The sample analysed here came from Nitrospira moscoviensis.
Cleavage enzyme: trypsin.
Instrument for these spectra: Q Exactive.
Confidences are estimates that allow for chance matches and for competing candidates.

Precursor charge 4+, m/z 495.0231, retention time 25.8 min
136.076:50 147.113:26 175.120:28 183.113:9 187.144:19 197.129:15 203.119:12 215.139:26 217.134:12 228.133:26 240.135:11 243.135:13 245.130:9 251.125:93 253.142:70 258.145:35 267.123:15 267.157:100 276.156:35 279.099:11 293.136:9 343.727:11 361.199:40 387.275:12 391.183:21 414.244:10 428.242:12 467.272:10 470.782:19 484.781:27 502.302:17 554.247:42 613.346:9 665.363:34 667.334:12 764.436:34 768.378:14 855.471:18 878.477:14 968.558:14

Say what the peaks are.
y1 +K: 147.113
y2 +E: 276.156
y3 +D: 391.183
y4 +Y: 554.247
y5 +L: 667.334
y6 +T: 768.378
b5: 613.346
b7 +IE: 855.471
b7²⁺: 428.242
b8 +I: 968.558
b8²⁺: 484.781
y2-H2O: 258.145
b4-H2O: 467.272
imm(Y): 136.076

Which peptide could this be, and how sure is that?
RAKEQIEILQTLYDEK (confidence 99%)

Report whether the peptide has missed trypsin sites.
Missed sites: 2, after R1 and K3.

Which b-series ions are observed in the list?
b5, b7 and b8.

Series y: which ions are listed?
y1, y2, y3, y4, y5 and y6.

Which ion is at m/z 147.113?
m/z 147.113 is identified as y1, representing the last residue (K), charge 1+.